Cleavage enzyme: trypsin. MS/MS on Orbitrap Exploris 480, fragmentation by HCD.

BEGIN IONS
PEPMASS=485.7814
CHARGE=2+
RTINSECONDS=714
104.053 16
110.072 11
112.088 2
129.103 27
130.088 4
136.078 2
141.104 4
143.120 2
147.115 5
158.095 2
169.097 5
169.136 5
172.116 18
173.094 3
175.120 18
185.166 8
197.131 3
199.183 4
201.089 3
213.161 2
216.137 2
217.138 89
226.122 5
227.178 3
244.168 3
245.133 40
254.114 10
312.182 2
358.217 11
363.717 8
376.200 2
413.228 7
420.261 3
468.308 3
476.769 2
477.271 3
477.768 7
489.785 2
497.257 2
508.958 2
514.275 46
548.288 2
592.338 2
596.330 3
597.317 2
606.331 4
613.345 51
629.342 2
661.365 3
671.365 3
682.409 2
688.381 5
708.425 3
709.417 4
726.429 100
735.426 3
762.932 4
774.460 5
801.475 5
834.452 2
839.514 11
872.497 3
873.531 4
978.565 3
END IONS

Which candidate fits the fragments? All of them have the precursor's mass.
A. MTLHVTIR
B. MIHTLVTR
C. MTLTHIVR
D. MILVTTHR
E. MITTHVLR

D, peptide MILVTTHR. Matches (b and y ions) = 3 for A, 7 for B, 3 for C, 11 for D and 6 for E.

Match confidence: 0.99
Explained peaks:
175.120: y1
312.182: y2
413.228: y3
514.275: y4
613.345: y5
726.429: y6
363.717: y6^2
839.514: y7
420.261: y7^2
245.133: b2
358.217: b3
158.095: y1-NH3
708.425: y6-H2O
217.138: a2
477.271: precursor-NH3^2
185.166: int LV-CO
199.183: int IL-CO
213.161: int LV
227.178: int IL
104.053: immonium M
110.072: immonium H
112.088: immonium R-NH3